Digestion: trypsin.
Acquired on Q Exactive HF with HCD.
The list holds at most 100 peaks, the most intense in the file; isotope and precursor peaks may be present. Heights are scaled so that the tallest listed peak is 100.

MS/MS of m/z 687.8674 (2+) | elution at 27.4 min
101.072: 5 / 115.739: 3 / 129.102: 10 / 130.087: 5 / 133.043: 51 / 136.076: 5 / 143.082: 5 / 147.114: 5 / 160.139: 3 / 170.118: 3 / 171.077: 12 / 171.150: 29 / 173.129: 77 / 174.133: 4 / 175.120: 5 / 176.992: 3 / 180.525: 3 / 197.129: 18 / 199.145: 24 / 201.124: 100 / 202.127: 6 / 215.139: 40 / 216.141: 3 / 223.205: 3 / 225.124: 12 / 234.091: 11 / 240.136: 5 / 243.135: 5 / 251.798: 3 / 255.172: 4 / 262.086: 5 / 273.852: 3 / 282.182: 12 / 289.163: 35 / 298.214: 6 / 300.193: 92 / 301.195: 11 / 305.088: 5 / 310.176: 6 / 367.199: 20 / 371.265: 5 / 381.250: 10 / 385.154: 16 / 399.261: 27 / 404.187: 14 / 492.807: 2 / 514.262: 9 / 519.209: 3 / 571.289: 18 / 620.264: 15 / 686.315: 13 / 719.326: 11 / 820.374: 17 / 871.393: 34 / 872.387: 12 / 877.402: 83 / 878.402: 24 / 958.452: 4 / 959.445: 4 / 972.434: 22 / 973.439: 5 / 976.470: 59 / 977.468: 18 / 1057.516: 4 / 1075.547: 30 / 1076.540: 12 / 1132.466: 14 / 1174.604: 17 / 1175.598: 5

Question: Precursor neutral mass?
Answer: The expression (m/z − 1.00728) × 2 evaluates to 1373.720 Da.

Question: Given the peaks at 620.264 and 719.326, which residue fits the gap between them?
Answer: That is a gap of 99.062, so it matches valine (V) (residue mass 99.068).

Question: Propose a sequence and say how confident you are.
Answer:
* TVVVVGTVTDDNR	near certain

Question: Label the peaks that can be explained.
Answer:
201.124	b2
300.193	b3
877.402	y8
173.129	a2
976.470	y9
289.163	y2
1075.547	y10
171.150	internal VV-28
399.261	b4
199.145	internal VV
878.402	y8 13C
977.468	y9 13C
1174.604	y11
820.374	y7
620.264	y5
404.187	y3
282.182	b3-18
719.326	y6
301.195	b3 13C
381.250	b4-18
298.214	internal VVV
202.127	b2 13C
371.265	a4
1175.598	y11 13C
175.120	y1
959.445	y9-17
958.452	y9-18
1057.516	y10-18
174.133	a2 13C
519.209	y4

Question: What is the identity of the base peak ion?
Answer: m/z 201.124 is b2: the first 2 residues (TV), charge 1+.

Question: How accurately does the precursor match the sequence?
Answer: The expected m/z is 687.8648, making the error +3.8 ppm.

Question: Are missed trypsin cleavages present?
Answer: None were missed.

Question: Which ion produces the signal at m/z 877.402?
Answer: At m/z 877.402: y8, corresponding to the last 8 residues (GTVTDDNR), charge 1+.